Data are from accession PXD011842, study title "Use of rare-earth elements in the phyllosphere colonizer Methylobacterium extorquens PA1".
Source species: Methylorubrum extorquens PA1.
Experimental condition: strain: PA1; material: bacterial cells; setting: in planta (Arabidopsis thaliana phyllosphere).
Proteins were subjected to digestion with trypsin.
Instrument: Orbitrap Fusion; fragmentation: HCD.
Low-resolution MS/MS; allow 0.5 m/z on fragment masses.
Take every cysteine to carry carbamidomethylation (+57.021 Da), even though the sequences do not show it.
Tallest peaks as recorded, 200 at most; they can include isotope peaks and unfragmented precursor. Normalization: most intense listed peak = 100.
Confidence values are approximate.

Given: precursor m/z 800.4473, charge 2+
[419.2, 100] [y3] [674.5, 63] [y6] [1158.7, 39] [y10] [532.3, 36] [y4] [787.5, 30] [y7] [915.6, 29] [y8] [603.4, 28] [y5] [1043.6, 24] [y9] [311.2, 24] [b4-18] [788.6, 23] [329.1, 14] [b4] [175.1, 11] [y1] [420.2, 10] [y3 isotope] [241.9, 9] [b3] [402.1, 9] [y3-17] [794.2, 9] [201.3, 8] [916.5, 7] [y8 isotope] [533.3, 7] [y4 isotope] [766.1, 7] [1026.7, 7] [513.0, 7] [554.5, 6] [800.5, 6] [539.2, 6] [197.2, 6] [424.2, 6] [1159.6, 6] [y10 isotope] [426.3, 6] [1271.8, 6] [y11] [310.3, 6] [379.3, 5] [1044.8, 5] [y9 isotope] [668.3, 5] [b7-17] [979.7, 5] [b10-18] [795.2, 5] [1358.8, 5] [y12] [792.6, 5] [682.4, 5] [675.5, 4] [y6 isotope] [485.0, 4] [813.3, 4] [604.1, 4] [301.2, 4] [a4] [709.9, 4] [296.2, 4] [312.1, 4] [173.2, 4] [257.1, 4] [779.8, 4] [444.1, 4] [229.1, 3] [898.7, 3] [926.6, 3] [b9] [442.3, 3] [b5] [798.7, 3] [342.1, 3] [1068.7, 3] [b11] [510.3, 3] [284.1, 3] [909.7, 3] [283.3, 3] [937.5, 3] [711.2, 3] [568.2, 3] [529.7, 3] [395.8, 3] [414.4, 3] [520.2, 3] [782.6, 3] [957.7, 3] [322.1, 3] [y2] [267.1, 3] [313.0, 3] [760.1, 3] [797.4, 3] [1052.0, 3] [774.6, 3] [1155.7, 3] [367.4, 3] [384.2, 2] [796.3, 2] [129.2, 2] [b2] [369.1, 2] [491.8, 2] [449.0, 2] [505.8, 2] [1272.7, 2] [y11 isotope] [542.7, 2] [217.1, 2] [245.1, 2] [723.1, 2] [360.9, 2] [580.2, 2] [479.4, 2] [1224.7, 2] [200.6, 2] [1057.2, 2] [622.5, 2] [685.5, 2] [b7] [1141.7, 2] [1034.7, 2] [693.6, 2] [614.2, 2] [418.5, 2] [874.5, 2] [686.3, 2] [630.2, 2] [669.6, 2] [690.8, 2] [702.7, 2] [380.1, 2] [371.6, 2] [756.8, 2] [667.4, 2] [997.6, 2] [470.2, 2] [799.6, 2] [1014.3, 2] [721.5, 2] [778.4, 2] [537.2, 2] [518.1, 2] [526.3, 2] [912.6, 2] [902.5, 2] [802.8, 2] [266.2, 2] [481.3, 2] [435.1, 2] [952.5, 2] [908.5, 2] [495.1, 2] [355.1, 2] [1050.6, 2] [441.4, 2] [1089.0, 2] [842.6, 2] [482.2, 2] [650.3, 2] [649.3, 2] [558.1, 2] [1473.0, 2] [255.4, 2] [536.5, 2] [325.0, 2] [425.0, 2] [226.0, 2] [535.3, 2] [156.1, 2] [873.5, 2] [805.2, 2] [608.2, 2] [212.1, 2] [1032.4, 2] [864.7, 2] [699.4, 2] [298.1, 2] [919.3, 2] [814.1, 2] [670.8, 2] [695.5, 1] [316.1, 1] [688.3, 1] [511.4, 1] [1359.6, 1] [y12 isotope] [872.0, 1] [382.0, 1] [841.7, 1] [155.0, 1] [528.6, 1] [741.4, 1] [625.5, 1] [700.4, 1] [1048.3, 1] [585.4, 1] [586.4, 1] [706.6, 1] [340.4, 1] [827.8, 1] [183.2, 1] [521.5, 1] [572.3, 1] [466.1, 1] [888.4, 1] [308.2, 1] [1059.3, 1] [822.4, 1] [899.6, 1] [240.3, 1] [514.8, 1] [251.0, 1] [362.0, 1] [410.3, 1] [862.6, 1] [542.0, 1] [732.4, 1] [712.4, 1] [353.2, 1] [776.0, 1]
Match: GALSLDQQIAALPFR (very strong)
Error: +1.3 ppm | Matched intensity: 53% | Bond coverage: 13 of 14 | Observed mass: 1598.880 Da | Residues the ladder does not order: G1-A2